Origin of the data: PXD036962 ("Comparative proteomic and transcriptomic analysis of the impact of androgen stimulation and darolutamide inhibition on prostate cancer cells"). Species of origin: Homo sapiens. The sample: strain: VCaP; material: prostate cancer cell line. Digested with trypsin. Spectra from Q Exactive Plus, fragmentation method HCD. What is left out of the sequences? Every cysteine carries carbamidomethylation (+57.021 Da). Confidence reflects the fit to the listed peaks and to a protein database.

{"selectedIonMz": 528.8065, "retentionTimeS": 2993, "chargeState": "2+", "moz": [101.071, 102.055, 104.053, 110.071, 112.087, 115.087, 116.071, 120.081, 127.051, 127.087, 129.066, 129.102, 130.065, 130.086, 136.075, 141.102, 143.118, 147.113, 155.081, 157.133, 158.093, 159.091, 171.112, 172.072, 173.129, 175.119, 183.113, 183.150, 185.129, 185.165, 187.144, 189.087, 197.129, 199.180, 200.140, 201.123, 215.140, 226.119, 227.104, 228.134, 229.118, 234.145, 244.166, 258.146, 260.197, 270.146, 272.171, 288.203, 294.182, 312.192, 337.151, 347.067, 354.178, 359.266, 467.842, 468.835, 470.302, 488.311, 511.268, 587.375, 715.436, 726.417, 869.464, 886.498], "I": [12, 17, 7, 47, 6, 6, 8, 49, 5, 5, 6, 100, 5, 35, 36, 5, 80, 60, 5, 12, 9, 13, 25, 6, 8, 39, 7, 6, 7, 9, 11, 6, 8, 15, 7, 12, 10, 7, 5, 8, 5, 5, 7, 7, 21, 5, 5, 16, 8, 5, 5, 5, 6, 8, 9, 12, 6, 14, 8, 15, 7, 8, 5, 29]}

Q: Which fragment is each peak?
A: y1 at 147.113 | y2 at 260.197 | y3 at 359.266 | y4 at 488.311 | y5 at 587.375 | y6 at 715.436 | y8 at 886.498 | b2 at 171.112 | b3 at 228.134 | y1-18 at 129.102 | y1-17 at 130.086 | y4-18 at 470.302 | y8-17 at 869.464 | a2 at 143.118 | a3 at 200.140 | immonium Q at 101.071 | immonium E at 102.055

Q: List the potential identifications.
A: GLGNQVEVLK (prob. 99%)

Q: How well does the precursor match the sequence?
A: Using the theoretical m/z of 528.8060, one obtains an error of +0.9 ppm.

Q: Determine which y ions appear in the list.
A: y1, y2, y3, y4, y5, y6 and y8.

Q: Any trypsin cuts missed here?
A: No site was missed.

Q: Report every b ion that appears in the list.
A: b2 and b3.